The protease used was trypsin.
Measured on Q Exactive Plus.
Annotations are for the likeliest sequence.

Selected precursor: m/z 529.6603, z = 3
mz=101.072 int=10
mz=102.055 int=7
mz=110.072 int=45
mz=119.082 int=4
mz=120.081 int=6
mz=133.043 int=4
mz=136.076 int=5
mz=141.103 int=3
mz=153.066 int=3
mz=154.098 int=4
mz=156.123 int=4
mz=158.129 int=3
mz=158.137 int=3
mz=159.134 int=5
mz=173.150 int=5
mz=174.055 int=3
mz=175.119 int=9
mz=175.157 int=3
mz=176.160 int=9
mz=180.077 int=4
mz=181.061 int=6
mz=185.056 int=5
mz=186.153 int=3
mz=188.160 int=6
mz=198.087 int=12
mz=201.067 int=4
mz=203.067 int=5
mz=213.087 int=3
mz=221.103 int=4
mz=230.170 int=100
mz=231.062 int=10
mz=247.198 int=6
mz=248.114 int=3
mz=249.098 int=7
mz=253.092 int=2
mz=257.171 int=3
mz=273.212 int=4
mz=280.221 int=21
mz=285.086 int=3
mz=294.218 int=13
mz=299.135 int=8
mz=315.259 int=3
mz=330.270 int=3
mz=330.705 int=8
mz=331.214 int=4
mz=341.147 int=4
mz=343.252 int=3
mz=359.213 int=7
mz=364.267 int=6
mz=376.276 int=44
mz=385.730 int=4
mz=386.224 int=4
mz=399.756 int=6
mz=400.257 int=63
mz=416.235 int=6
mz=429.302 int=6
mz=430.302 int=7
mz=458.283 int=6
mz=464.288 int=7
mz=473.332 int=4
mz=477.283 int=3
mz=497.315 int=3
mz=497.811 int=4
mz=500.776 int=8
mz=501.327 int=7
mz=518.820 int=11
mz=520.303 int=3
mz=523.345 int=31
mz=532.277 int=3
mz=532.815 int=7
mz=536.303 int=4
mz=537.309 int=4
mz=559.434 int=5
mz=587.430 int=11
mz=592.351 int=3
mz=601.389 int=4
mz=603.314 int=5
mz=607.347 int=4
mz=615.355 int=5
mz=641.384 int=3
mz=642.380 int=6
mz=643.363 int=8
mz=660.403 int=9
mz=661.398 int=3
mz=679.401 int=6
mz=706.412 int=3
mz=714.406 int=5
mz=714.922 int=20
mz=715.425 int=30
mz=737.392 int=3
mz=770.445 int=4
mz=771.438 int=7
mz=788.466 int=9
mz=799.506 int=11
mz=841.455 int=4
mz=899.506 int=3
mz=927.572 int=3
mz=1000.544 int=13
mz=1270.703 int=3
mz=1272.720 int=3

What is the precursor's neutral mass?
1585.959 Da [(m/z − 1.00728) × 3].

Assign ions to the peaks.
y1 +K(+229.16) at 376.276, y2 +F at 523.345, y3 +H at 660.403, y3++ at 330.705, y4 +Q at 788.466, y6 +PD at 1000.544, y6++ at 500.776, b1 +(+229.16)-K(+229.16) at 587.430, b1++ at 294.218, b3 +PD at 799.506, b3++ at 400.257, b4 +Q at 927.572, b4++ at 464.288, b5++ +H at 532.815, y4-NH3 at 771.438, y4-NH3++ at 386.224, a1 at 559.434, internal-PDQ at 341.147, Q immonium at 101.072, H immonium at 110.072, F immonium at 120.081, intact tag at 230.170

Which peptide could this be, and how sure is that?
(+229.16)-K(+229.16)PDQHFK(+229.16)
Reliability: strong, 95%

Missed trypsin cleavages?
No site was missed.

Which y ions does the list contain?
y1, y2, y3, y4 and y6.

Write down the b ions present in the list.
b1, b3, b4 and b5.